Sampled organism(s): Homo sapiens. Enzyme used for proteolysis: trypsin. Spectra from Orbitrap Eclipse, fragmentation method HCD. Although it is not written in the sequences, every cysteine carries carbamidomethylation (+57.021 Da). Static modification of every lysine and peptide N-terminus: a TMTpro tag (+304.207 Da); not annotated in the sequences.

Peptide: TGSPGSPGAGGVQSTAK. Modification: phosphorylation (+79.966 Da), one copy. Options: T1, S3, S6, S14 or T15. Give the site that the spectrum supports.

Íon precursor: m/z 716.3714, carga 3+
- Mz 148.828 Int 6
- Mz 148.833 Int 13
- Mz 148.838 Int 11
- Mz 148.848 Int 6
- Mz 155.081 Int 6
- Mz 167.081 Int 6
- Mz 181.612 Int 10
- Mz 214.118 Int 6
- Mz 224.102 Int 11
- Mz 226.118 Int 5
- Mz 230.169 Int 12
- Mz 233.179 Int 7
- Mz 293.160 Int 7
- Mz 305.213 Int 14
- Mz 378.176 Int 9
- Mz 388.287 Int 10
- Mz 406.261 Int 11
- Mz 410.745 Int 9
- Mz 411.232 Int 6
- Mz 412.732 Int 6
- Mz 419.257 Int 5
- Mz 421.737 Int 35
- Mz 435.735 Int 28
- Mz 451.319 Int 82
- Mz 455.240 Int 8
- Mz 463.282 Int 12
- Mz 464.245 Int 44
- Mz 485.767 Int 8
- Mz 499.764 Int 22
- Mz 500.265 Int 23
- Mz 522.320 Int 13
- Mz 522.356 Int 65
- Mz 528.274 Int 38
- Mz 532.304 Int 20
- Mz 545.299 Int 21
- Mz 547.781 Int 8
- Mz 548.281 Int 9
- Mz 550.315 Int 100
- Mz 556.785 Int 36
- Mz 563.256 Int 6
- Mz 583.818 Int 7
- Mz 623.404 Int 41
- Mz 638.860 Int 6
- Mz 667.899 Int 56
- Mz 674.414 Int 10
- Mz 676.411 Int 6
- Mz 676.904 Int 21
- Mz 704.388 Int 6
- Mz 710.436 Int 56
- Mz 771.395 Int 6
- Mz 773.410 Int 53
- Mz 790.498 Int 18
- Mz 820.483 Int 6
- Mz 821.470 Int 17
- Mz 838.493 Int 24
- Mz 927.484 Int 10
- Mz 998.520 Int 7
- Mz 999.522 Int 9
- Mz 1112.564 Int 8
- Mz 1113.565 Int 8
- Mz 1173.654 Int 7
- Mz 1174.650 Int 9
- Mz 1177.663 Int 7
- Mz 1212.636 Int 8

Agreement with b3 at 550.315 and b5 at 704.388 is found for S6 but not for S3. Modification at S6 explains b1 at 406.261, b2 at 463.282 and b3 at 550.315; modification at T1 does not. Compatible with y11++ at 638.860, y4 at 710.436 and y5 at 838.493: S6. Not compatible: S14. The site is S6, that is, TGSPGS(ph)PGAGGVQSTAK.

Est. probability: 99%
Peak annotations:
155.08: internal-PG
214.12: internal-GGV
226.12: internal-PGA
305.21: whole tag
406.26: b1
410.75: y5-H2O++
411.23: y5-NH3++
451.32: y1
463.28: b2
522.32: a3
522.36: y2
532.30: b3-H2O
550.32: b3
623.40: y3
638.86: y11++
704.39: b5
710.44: y4
773.41: b6-H3PO4
820.48: y5-H2O
821.47: y5-NH3
838.49: y5
927.48: b8-H3PO4
998.52: b9-H3PO4
999.52: b9-H3PO4 isotope
1112.56: b11-H3PO4
1113.57: b11-H3PO4 isotope